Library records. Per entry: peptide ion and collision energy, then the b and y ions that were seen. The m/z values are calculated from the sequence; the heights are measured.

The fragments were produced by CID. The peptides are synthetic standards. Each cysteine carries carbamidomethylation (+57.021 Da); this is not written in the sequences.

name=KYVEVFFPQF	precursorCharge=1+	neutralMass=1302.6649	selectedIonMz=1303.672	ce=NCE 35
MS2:
391.198(3) (y3+)
520.277(3) (b4+)
538.266(5) (y4+)
619.345(8) (b5+)
685.334(6) (y5+)
766.413(15) (b6+)
784.403(2) (y6+)
913.445(100) (y7+)
1010.535(4) (b8+)
1138.593(15) (b9+)
$$$$

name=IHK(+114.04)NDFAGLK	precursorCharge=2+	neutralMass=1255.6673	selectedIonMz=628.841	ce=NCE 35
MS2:
251.150(17) (b2+)
260.197(1) (y2+)
317.218(4) (y3+)
388.255(4) (y4+)
470.735(3) (b7++)
493.288(15) (b3+)
499.246(1) (b8++)
503.769(3) (y8++)
535.324(18) (y5+)
555.788(4) (b9++)
572.299(100) (y9++)
607.331(3) (b4+)
650.351(4) (y6+)
722.358(10) (b5+)
764.394(23) (y7+)
869.426(3) (b6+)
940.464(5) (b7+)
997.485(3) (b8+)
1006.532(49) (y8+)
1110.569(7) (b9+)
$$$$

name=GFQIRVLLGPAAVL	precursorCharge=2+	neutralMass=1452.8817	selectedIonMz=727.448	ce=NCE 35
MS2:
302.207(1) (y3+)
470.297(7) (y5+)
527.319(41) (y6+)
561.374(1) (y11++)
576.848(6) (b11++)
602.341(5) (b5+)
612.367(43) (b12++)
625.403(4) (y12++)
640.403(18) (y7+)
661.901(100) (b13++)
698.937(16) (y13++)
701.409(6) (b6+)
753.487(4) (y8+)
814.493(17) (b7+)
852.555(2) (y9+)
927.577(70) (b8+)
984.599(10) (b9+)
1008.656(2) (y10+)
1152.689(5) (b11+)
1223.726(7) (b12+)
$$$$

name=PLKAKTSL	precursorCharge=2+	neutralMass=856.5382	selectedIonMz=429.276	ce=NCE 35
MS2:
132.102(2) (y1+)
211.144(26) (b2+)
219.134(6) (y2+)
320.182(5) (y3+)
324.208(9) (y6++)
339.239(8) (b3+)
363.729(29) (b7++)
380.750(14) (y7++)
410.276(7) (b4+)
448.277(6) (y4+)
519.314(39) (y5+)
538.371(9) (b5+)
639.419(3) (b6+)
647.409(100) (y6+)
726.451(3) (b7+)
760.493(15) (y7+)
$$$$

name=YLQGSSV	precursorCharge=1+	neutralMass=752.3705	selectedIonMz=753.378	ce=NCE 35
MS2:
277.155(13) (b2+)
292.150(1) (y3+)
349.172(6) (y4+)
405.213(35) (b3+)
462.235(31) (b4+)
477.230(100) (y5+)
549.267(67) (b5+)
590.314(9) (y6+)
636.299(66) (b6+)
$$$$

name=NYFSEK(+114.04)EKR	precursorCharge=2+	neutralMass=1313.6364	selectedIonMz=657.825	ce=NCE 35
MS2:
278.114(13) (b2+)
303.214(38) (y2+)
402.222(1) (y5++)
425.182(27) (b3+)
432.257(10) (y3+)
442.201(1) (b6++)
445.738(10) (y6++)
512.214(2) (b4+)
519.272(100) (y7++)
600.804(63) (y8++)
641.257(3) (b5+)
674.394(25) (y4+)
803.437(19) (y5+)
883.394(4) (b6+)
890.469(79) (y6+)
1012.437(20) (b7+)
1037.537(56) (y7+)
1140.532(7) (b8+)
$$$$

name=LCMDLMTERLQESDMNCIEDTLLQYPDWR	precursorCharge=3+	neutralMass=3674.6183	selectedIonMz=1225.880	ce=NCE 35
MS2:
361.198(22) (y2+)
476.225(3) (y3+)
489.246(2) (y7++)
520.189(3) (b4+)
573.278(52) (y4+)
575.756(4) (b9++)
596.311(3) (y9++)
632.298(3) (b10++)
633.273(4) (b5+)
696.328(3) (b11++)
718.346(4) (y11++)
736.341(100) (y5+)
764.314(4) (b6+)
774.888(1) (y12++)
804.365(3) (b13++)
854.904(2) (y13++)
861.878(4) (b14++)
864.400(54) (y6+)
865.362(25) (b7+)
911.925(1) (y14++)
927.399(4) (b15++)
977.484(66) (y7+)
984.420(6) (b16++)
994.404(5) (b8+)
1034.959(2) (y16++)
1064.435(12) (b17++)
1078.475(9) (y17++)
1090.568(25) (y8+)
1120.978(14) (b18++)
1142.996(5) (y18++)
1150.505(12) (b9+)
1185.499(17) (b19++)
1191.616(23) (y9+)
1207.025(4) (y19++)
1243.012(3) (b20++)
1263.589(12) (b10+)
1293.536(13) (b21++)
1306.643(17) (y10+)
1341.618(31) (y21++)
1350.078(32) (b22++)
1391.648(20) (b11+)
1406.139(7) (y22++)
1406.620(40) (b23++)
1435.685(24) (y11+)
1456.663(10) (y23++)
1470.649(100) (b24++)
1520.691(16) (b12+)
1548.769(9) (y12+)
1552.181(78) (b25++)
1578.725(8) (y25++)
1600.708(7) (b26++)
1607.723(5) (b13+)
1636.239(2) (y26++)
1658.221(3) (b27++)
1701.759(7) (y27++)
1708.800(4) (y13+)
1722.750(6) (b14+)
1751.261(7) (b28++)
1781.774(1) (y28++)
1822.843(6) (y14+)
1853.790(6) (b15+)
1953.883(2) (y15+)
1967.833(3) (b16+)
$$$$

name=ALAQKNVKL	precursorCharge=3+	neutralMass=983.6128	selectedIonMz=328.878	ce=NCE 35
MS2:
185.128(12) (b2+)
365.235(1) (y6++)
400.753(100) (y7++)
457.295(7) (y8++)
$$$$

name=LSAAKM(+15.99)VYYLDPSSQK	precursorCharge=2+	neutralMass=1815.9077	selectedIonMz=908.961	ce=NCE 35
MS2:
272.160(7) (b3+)
343.198(5) (b4+)
362.203(4) (y3+)
449.235(5) (y4+)
471.293(5) (b5+)
522.265(4) (b9++)
546.288(100) (y5+)
578.807(4) (b10++)
600.301(5) (y10++)
618.328(7) (b6+)
636.321(4) (b11++)
661.315(25) (y6+)
673.818(4) (y11++)
717.396(14) (b7+)
728.363(4) (b13++)
737.866(11) (y12++)
773.385(11) (y13++)
774.399(14) (y7+)
808.903(16) (y14++)
835.908(11) (b15++)
852.419(19) (y15++)
880.460(93) (b8+)
937.463(23) (y8+)
1043.523(12) (b9+)
1100.526(26) (y9+)
1156.607(19) (b10+)
1199.594(14) (y10+)
1271.634(91) (b11+)
1346.630(23) (y11+)
1474.725(2) (y12+)
1542.751(2) (b14+)
1545.762(7) (y13+)
$$$$

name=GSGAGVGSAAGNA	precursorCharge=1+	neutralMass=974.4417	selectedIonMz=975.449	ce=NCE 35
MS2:
332.156(6) (y4+)
403.194(5) (y5+)
486.231(6) (b7+)
490.226(8) (y6+)
547.247(60) (y7+)
573.263(5) (b8+)
644.300(18) (b9+)
646.315(10) (y8+)
703.337(55) (y9+)
715.337(44) (b10+)
772.358(20) (b11+)
774.374(12) (y10+)
831.396(55) (y11+)
886.401(100) (b12+)
918.428(4) (y12+)
$$$$